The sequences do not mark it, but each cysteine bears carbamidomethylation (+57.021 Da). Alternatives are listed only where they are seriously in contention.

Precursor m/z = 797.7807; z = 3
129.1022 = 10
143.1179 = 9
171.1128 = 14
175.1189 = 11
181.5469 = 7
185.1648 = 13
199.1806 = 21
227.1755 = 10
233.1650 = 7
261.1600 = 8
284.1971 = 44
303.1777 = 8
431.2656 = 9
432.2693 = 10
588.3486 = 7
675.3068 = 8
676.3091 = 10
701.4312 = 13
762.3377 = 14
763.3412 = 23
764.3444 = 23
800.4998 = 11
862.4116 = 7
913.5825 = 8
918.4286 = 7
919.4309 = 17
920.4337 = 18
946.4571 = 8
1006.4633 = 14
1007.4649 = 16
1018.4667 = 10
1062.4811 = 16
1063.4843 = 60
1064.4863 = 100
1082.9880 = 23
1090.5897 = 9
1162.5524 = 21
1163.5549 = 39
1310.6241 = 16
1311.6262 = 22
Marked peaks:
y1 +R	175.1189
y3 +GA	303.1777
y6 +ITA	588.3486
y7 +I	701.4312
y8 +V	800.4998
y9 +L	913.5825
a2	185.1648
Match: IVSGKDYN[Deamidated]VTANSKLVIITAGAR (prob. 0.40) or IVSGKDYNVTAN[Deamidated]SKLVIITAGAR (prob. 0.35)

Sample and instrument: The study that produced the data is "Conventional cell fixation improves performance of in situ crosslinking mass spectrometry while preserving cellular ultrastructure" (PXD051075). The study covers Escherichia coli and Homo sapiens. The sample: strain: A549; material: cells; treatment: no fixation; dose: 1 mM labeling reagent; time: 30 min labeling; medium: Ham's F-12K with 10% FBS. For digestion, trypsin was used. Instrument = Orbitrap Eclipse; fragmentation = HCD.